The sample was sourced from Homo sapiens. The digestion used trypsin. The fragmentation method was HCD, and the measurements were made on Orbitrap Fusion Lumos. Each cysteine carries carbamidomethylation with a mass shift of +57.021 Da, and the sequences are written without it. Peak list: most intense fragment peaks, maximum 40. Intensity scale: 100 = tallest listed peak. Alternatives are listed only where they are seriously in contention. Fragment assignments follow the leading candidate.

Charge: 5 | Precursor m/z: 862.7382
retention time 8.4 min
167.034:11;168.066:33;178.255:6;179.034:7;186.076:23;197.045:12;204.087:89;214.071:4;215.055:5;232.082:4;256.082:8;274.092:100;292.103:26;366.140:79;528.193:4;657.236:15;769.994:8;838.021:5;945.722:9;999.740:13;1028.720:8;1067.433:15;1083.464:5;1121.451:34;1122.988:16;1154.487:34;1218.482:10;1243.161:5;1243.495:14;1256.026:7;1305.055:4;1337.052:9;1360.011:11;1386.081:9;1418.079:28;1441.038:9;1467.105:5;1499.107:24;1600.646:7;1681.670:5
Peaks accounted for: nothing assigned
Best match: unassigned